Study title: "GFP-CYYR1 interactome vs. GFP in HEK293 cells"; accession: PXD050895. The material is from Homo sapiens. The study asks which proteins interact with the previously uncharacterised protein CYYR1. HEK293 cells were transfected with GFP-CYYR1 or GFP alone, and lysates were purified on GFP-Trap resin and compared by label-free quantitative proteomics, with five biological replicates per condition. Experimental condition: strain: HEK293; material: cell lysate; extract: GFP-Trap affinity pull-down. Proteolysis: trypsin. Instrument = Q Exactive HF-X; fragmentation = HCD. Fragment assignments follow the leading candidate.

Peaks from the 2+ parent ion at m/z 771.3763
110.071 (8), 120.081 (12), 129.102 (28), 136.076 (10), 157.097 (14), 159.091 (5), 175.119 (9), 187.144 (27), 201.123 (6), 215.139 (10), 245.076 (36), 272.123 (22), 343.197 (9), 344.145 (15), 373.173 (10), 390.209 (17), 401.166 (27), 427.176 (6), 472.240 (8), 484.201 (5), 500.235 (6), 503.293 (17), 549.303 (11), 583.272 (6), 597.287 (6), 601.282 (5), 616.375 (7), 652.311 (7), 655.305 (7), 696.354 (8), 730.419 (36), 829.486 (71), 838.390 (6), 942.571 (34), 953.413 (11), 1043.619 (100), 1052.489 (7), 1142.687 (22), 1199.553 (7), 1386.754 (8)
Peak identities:
  549.303 y5
  652.311 y6
  838.390 y7
  953.413 y8
  1052.489 y9
  1199.553 y10
  215.139 b2
  343.197 b3
  129.102 y1-H2O
  655.305 y11-H2O++
  187.144 a2
  120.081 immonium F
  159.091 immonium W
Suggested sequence: TIQFVDWCPTGFK, very high, 99%
Molecular formula: C73H104N16O19S; Theoretical neutral mass: 1540.7384 Da; Explained intensity: 22%; Cleavages seen: 7 of 12; Observed mass: 1540.738 Da; Stretches of unproven order: T1-I2, P9-K13
Likely co-fragmented peptide: GVDEVTIVNILTNR/2 at m/z 771.93, with b2 157.097, y1 175.119, b3 272.123, y3 390.209, b4 401.166, b5 500.235, y4 503.293, b6 601.282, y5 616.375, y6 730.419, y7 829.486, y8 942.571, y9 1043.619, y10 1142.687, y12 1386.754